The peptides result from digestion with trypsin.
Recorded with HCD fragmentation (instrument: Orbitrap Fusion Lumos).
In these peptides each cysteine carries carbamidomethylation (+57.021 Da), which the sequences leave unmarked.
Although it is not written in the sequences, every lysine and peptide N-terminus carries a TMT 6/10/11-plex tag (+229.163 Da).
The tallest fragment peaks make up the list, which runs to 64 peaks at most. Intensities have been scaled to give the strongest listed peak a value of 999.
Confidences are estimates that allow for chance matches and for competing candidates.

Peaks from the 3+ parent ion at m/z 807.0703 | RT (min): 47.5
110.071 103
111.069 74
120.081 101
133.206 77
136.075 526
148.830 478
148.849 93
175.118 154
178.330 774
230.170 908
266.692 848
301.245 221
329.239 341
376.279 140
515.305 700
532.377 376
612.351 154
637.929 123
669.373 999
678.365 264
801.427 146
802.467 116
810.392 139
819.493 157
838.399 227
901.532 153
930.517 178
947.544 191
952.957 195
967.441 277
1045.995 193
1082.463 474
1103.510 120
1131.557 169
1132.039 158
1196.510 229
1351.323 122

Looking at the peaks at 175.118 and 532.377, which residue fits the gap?
The separation is 357.259, consistent with lysine (K) with a TMT 6/10/11-plex tag at residue mass 357.258.

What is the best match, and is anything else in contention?
1) VADYCEN(+0.98)NYIQATDKR - 0.95

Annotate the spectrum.
  175.118 y1
  532.377 y2
  266.692 y2^2
  819.493 y5
  947.544 y6
  612.351 y8^2
  669.373 y9^2
  952.957 y13^2
  1045.995 y15^2
  329.239 b1
  515.305 b3
  678.365 b4
  838.399 b5
  967.441 b6
  1082.463 b7
  1196.510 b8
  802.467 y5-NH3
  930.517 y6-NH3
  301.245 a1
  136.075 immonium Y
  230.170 cleaved tag

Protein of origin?
Abl interactor 1 (ABI1, Q8IZP0), residues 29 to 44.

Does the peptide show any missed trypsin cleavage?
1, C-terminal to K15.

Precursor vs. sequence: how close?
m/z calculated: 807.0703. Resulting error: 0.0 ppm.